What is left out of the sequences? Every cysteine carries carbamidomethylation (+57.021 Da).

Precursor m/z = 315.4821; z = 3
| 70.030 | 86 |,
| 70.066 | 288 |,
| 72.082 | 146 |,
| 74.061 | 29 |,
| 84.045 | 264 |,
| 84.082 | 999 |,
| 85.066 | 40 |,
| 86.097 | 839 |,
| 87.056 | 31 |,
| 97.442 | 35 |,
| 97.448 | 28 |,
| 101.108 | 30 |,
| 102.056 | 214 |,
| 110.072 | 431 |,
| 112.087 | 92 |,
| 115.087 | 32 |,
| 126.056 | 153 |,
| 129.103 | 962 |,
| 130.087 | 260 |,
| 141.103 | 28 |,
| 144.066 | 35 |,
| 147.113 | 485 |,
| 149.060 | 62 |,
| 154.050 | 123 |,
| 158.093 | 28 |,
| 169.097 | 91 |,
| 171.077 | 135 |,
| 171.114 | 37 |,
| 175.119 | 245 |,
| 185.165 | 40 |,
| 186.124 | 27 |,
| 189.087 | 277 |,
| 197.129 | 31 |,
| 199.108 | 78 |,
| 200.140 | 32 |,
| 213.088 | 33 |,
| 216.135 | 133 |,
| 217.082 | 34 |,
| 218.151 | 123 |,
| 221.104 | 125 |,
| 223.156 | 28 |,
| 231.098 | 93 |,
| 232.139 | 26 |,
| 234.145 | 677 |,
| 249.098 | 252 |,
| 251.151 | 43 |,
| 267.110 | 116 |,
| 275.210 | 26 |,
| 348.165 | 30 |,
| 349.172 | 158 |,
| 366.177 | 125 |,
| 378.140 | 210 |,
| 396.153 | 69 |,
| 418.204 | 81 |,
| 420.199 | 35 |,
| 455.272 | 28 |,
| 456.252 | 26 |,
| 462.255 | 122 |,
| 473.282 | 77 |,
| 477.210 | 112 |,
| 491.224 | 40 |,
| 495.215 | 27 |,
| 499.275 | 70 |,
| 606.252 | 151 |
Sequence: SEEHIDSK
P(correct): 0.98
Theoretical neutral mass: 943.4247 Da; Mass error: -0.2 ppm; Share of listed intensity explained: 65%; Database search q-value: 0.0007; Protein: Microtubule-associated protein 2 (Map2, P20357); Neutral mass: 943.424 Da
Labelled peaks:
m/z 147.113: y1
m/z 74.061: y1^2
m/z 234.145: y2
m/z 349.172: y3
m/z 462.255: y4
m/z 217.082: b2
m/z 129.103: y1-H2O
m/z 130.087: y1-NH3
m/z 216.135: y2-H2O
m/z 420.199: y7-H2O^2
m/z 189.087: a2
m/z 366.177: int(HID)
m/z 378.140: int(EEH-H2O)
m/z 396.153: int(EEH)
m/z 84.045: immonium E-H2O
m/z 84.082: immonium K-NH3
m/z 86.097: immonium L/I
m/z 101.108: immonium K
m/z 102.056: immonium E
m/z 110.072: immonium H

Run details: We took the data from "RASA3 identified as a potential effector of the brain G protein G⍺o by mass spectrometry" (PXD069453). Taxonomy: Mus musculus. Sample conditions: material: whole brain lysate immunoprecipitate; treatment: anti-Gαo IP, GTPγS; dose: 100 µM nucleotide; extract: gel plug in-gel tryptic digest. The protease used was trypsin. The fragmentation method was HCD, and the measurements were made on Q Exactive Plus.